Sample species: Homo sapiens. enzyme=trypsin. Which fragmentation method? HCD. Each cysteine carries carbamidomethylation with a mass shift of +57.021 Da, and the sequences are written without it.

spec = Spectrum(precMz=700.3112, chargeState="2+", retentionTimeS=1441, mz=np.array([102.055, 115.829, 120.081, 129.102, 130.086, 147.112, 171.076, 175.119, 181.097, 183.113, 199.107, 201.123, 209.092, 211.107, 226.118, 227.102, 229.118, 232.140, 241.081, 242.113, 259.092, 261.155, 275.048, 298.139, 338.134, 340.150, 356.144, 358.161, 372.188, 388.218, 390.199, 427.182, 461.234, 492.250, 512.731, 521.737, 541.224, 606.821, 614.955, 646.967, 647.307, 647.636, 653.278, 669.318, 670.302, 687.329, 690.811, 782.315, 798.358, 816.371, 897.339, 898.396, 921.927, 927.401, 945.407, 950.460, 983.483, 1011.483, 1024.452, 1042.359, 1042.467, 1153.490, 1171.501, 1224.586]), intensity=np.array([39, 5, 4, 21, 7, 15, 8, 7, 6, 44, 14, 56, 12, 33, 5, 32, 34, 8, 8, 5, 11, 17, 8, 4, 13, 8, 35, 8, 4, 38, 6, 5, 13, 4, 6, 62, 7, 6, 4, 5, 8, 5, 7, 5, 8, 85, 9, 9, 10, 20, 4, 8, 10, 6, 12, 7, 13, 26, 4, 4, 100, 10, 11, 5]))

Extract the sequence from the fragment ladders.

The neutral mass calculated from the precursor m/z 700.3112 and charge 2+ is 1398.608 Da.

The y ions, taken from the C-terminus, build up from water plus a proton (19.018):
y1 147.112: +128.094 = K
y2 261.155: +114.043 = N
y3 390.199: +129.044 = E
y4 461.234: +71.035 = A
y6 687.329: +226.095 = a mass that would fit E + P
y7 816.371: +129.042 = E
y8 945.407: +129.036 = E
y9 1042.467: +97.060 = P
y10 1171.501: +129.034 = E
Remaining mass between the last y ion and MH+: 228.11 = a mass that would fit D + L/I, or E + V

From the N-terminus, the b series, with one proton (1.007) as its origin:
b2 229.118: +228.111 = a mass that would fit D + L/I, or E + V, or M + P
b3 358.161: +129.043 = E

What the steps support is {228.111}EPEE{226.095}AENK; they leave the rest open.

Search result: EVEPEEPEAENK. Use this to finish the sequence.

228.111 = EV (calculated 228.111)
226.095 = PE (calculated 226.095)
Calculated mass 1398.615 Da; observed 1398.608 Da.

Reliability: high
Labelled peaks: 102.055: a1+, 129.102: y1-H2O+, 130.086: y1-NH3+, 147.112: y1+, 199.107: int. EP-CO, 201.123: a2+, 209.092: int. EP-H2O, 211.107: b2-H2O+, 227.102: int. EP, 229.118: b2+, 241.081: int. EE-H2O, 259.092: int. EE, 261.155: y2+, 298.139: int. PEA, 338.134: int. EPE-H2O, 340.150: b3-H2O+, 356.144: int. EPE, 358.161: b3+, 372.188: y3-H2O+, 390.199: y3+, 427.182: int. EPEA, 461.234: y4+, 512.731: y9-H2O++, 521.737: y9++, 541.224: int. PEAEN, 653.278: int. PEEPEA, 669.318: y6-H2O+, 670.302: y6-NH3+, 687.329: y6+, 798.358: y7-H2O+, 816.371: y7+, 927.401: y8-H2O+, 945.407: y8+, 1024.452: y9-H2O+, 1042.467: y9+, 1153.490: y10-H2O+, 1171.501: y10+